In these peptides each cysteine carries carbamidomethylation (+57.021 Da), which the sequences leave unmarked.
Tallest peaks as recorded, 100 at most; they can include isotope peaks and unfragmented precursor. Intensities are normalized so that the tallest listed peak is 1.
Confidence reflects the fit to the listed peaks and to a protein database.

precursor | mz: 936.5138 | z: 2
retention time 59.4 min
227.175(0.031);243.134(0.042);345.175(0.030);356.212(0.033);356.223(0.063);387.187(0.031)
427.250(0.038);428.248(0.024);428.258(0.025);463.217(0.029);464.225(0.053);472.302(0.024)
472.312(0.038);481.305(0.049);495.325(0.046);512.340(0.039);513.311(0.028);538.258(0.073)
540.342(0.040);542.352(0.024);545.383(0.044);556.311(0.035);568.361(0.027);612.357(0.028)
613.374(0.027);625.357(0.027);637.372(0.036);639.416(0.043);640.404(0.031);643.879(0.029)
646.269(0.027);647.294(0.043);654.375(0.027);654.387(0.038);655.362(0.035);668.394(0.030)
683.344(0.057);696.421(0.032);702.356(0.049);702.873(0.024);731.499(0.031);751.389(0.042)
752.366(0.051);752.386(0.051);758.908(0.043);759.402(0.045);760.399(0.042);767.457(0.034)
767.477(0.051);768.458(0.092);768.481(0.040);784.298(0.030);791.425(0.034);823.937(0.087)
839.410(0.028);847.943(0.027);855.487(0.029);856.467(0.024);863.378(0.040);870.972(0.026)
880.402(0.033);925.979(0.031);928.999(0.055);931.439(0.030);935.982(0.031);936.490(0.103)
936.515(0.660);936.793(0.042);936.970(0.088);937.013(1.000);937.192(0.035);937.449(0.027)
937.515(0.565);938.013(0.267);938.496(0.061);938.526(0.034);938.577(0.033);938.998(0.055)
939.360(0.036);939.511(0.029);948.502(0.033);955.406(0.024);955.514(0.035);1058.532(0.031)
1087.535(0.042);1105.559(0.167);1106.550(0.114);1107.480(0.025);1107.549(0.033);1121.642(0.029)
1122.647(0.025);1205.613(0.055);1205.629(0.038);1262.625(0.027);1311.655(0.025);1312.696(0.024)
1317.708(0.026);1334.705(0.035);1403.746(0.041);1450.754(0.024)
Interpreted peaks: 538.258: y(4) | 880.402: y(7) +ENV | 1105.559: y(9) +PK | 702.356: y(12)++ +AQV | 758.908: y(13)++ +I | 227.175: b(2) +LL | 356.223: b(3) +E | 540.342: b(5) +IA | 668.394: b(6) +Q | 767.457: b(7) +V | 1121.642: b(10) +PKE | 863.378: y(7)-NH3 | 1087.535: y(9)-H2O | 870.972: y(15)-H2O++ | 512.340: a(5) | 640.404: a(6) | 427.250: int(LEIA) | 1122.647: b(10) M+1
Hits:
* LLEIAQVPKENVDEFK | very strong
PTMs: none
Calculated monoisotopic mass: 1871.0040 Da
Explained intensity: 13%
Measured neutral mass: 1871.013 Da
Residues whose order the peaks leave open: P8-K9, N11-V12, D13-K16

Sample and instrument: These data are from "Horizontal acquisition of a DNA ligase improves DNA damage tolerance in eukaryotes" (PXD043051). Sample: Adineta vaga. Experimental condition: material: whole animal soluble protein extract. enzyme=trypsin. Instrument of acquisition: timsTOF Pro.